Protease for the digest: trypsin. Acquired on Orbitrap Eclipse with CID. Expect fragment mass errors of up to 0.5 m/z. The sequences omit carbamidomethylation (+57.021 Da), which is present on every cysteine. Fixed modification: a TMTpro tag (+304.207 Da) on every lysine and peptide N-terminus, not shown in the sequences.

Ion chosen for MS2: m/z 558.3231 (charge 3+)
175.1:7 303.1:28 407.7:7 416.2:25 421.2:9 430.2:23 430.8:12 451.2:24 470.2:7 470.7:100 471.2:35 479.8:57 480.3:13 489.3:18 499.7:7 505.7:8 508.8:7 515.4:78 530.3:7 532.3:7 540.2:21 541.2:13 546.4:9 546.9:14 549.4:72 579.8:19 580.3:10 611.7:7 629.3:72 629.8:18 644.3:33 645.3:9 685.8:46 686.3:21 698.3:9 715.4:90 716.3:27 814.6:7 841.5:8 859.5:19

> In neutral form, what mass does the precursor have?
The expression (m/z − 1.00728) × 3 evaluates to 1671.947 Da.

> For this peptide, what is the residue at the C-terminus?
R, arginine.

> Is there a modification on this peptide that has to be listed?
None to report.

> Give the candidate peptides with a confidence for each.
LAPGDTVAEVLQR 0.99

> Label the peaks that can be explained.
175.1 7 y1
303.1 28 y2
407.7 7 y7++
416.2 25 y3
421.2 9 b6-H2O++
430.2 23 b6++
430.8 12 unassigned
451.2 24 unassigned
470.2 7 unassigned
470.7 100 b7-H2O++
471.2 35 unassigned
479.8 57 b7++
480.3 13 unassigned
489.3 18 b2
499.7 7 unassigned
505.7 8 unassigned
508.8 7 unassigned
515.4 78 y4
530.3 7 unassigned
532.3 7 unassigned
540.2 21 unassigned
541.2 13 unassigned
546.4 9 unassigned
546.9 14 unassigned
549.4 72 unassigned
579.8 19 b9++
580.3 10 unassigned
611.7 7 unassigned
629.3 72 b10++
629.8 18 unassigned
644.3 33 y5
645.3 9 y5 M+1
685.8 46 b11++
686.3 21 unassigned
698.3 9 y6-NH3
715.4 90 y6
716.3 27 y6 M+1
814.6 7 y7
841.5 8 b6-H2O
859.5 19 b6

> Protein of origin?
Siderophore biosynthesis non-ribosomal peptide synthetase modules, Bacillibactin synthetase component F (KY5_0912, A0A291Q2E3), residues 303 to 315.

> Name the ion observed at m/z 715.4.
m/z 715.4 corresponds to y6, i.e. the last 6 residues (AEVLQR), charge 1+.

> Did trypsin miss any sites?
It has none.